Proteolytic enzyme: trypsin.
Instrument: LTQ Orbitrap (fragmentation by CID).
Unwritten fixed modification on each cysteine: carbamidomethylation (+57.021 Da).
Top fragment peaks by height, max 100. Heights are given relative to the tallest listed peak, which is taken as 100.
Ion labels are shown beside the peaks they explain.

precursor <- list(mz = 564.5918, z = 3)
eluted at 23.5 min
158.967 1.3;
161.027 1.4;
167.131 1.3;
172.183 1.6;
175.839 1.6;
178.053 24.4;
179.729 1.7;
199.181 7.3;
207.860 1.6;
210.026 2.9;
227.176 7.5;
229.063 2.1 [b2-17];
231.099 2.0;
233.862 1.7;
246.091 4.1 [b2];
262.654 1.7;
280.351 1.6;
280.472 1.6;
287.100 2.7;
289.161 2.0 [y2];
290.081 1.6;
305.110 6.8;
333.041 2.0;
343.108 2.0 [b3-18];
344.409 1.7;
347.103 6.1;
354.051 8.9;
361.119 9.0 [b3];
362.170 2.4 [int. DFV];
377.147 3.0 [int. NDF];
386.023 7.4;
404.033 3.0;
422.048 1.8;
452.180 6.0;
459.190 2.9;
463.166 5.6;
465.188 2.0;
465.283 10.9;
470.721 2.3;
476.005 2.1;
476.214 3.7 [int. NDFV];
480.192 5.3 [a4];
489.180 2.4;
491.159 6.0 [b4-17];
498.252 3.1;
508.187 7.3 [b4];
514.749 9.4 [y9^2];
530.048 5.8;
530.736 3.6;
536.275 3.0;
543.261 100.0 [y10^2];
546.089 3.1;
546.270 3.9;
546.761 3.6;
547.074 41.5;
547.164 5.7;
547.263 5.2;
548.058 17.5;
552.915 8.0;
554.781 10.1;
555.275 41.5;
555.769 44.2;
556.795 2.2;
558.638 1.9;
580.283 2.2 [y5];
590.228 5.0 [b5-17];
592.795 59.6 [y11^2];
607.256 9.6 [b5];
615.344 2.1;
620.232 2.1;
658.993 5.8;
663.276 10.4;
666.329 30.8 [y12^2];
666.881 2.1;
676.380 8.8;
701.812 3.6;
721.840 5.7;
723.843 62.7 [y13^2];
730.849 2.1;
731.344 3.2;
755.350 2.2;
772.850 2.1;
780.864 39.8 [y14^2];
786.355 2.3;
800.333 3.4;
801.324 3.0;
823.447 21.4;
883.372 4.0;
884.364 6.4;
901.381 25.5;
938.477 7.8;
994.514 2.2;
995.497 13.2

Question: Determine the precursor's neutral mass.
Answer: From (m/z − 1.00728) × 3 we get 1690.754 Da.

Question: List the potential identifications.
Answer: MNDFVGPVDHGAYNR (almost certain, 99%)